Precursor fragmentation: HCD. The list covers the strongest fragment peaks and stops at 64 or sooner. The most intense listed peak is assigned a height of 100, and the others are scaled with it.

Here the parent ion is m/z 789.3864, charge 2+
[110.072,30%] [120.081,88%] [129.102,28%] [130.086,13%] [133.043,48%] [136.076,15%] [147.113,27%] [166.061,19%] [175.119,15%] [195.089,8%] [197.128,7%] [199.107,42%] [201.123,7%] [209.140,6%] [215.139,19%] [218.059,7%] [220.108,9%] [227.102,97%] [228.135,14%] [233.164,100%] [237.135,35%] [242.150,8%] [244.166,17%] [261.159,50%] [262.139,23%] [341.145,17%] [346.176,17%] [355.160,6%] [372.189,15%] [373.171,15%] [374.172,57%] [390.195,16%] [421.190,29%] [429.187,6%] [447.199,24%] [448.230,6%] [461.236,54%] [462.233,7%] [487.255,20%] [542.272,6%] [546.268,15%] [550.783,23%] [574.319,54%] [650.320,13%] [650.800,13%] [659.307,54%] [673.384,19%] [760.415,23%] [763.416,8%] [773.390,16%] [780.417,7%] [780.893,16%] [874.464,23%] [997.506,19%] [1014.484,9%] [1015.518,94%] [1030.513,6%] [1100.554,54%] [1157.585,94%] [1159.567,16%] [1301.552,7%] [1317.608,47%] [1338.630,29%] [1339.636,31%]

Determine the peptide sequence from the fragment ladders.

Precursor neutral mass is 1576.758 Da (m/z 789.3864, charge state 2+).

y ions, from the C-terminus, starting at water plus a proton (19.018):
y1 147.113: +128.095 = K
y2 262.139: +115.026 = D
y3 390.195: +128.056 = Q
y4 461.236: +71.041 = A
y5 574.319: +113.083 = L/I
y6 673.384: +99.065 = V
y7 760.415: +87.031 = S
y8 874.464: +114.049 = N
y10 1100.554: +226.090 = maybe E + P; order not shown
y11 1157.585: +57.031 = G
y12 1317.608: +160.023 = C(+57.02)
Gap between the last y ion and the whole peptide (MH+): 260.16 = maybe F + L/I; order not shown

b-ion ladder, read starting at the N-terminus, from a single proton (1.007):
b2 261.159: +260.152 = maybe F + L/I; order not shown
b3 421.190: +160.031 = C(+57.02)

Combined: <gap 260.152>C[Carbamidomethyl]G<gap 226.090>NSVLAQDK. These steps give only the mass of each gap. L is written for L/I.

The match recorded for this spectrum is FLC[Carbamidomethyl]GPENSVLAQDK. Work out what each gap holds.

FL accounts for the 260.152 gap (calc. 260.152).
PE accounts for the 226.090 gap (calc. 226.095).
Whole peptide: calculated 1576.756 Da, measured 1576.758.

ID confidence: 99%
Matched peaks: F immonium at 120.081, y1-H2O at 129.102, y1-NH3 at 130.086, C(cam) immonium at 133.043, y1 at 147.113, PE-CO internal at 199.107, C[Carbamidomethyl]G internal at 218.059, PE internal at 227.102, a2 at 233.164, b2 at 261.159, y2 at 262.139, PEN internal at 341.145, y3-H2O at 372.189, y3-NH3 at 373.171, y3 at 390.195, b3 at 421.190, y4 at 461.236, y10-NH3(2+) at 542.272, y10(2+) at 550.783, y5 at 574.319, y12-NH3(2+) at 650.800, y12(2+) at 659.307, y6 at 673.384, y7 at 760.415, y8 at 874.464, y10 at 1100.554, y11 at 1157.585, y12 at 1317.608